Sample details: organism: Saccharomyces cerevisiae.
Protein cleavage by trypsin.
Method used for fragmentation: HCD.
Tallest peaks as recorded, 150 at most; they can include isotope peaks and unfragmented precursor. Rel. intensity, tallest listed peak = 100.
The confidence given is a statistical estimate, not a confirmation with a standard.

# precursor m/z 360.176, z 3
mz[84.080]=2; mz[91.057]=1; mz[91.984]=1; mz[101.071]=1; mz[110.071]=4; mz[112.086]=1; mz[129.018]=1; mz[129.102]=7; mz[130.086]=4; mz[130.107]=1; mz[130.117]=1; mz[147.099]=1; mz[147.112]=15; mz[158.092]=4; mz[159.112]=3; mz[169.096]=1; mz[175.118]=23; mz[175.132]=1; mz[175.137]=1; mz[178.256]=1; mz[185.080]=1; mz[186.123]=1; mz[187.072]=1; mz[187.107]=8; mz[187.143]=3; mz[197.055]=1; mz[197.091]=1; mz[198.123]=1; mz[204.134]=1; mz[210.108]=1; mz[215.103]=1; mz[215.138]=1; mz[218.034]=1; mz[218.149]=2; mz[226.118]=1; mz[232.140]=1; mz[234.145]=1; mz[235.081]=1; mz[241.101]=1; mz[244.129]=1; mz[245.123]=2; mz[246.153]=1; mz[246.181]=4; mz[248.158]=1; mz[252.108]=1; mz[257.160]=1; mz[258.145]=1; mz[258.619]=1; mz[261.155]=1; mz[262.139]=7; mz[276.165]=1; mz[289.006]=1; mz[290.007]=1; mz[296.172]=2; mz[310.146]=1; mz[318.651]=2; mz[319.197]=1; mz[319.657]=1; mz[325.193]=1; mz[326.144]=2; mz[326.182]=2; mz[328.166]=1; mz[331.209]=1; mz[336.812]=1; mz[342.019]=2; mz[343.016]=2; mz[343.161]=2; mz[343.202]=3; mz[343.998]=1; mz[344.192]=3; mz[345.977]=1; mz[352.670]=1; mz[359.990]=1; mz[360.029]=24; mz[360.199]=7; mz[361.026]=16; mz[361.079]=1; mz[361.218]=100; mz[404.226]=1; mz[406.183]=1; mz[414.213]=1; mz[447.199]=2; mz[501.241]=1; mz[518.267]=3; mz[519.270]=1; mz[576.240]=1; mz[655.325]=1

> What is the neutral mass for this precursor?
1077.506 Da, from (m/z − 1.00728) × 3.

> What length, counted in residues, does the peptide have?
9 residues long.

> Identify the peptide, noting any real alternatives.
NHTAHNQTR
Reliability: 99%

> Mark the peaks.
101.071 → Q immonium
110.071 → H immonium
112.086 → R-NH3 immonium
158.092 → y1-NH3
175.118 → y1
235.081 → b2-NH3
252.108 → b2
276.165 → y2
328.166 → y5++
404.226 → y3
406.183 → b4-H2O
501.241 → y4-NH3
518.267 → y4
519.270 → y4 isotope
655.325 → y5